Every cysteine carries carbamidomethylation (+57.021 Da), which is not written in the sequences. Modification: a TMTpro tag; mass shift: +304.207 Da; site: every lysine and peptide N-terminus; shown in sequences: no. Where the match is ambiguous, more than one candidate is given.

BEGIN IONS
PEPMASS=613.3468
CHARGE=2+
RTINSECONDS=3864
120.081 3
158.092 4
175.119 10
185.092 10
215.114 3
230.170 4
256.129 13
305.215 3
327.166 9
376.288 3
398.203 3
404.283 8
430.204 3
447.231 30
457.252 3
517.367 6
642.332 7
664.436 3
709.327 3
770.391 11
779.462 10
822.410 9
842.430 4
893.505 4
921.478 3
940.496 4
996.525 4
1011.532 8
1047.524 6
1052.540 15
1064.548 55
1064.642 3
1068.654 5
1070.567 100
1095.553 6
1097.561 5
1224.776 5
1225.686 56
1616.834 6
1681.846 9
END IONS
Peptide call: VLFDNTGR
How sure: near certain
Modified residues: only the fixed ones; Molecular formula: C48[13C]7H89N13[15N]2O16; Calculated mass: 1224.6787 Da; Explained intensity: 35%; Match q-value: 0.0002; Source protein: AP-1 complex subunit mu-1 (Ap1m1, Q32Q06); Protein's organism: Rattus norvegicus
Fragment assignments:
175.119	y1
447.231	y4
709.327	y6
822.410	y7
404.283	b1
517.367	b2
664.436	b3
779.462	b4
893.505	b5
158.092	y1-NH3
215.114	y2-NH3
430.204	y4-NH3
376.288	a1
1225.686	precursor
120.081	imm(F)
305.215	whole tag

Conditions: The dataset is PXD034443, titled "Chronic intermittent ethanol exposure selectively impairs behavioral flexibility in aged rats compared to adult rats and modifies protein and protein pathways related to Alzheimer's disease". Sample organism: Rattus norvegicus. The enzyme used for digestion was trypsin. Instrument | Q Exactive HF.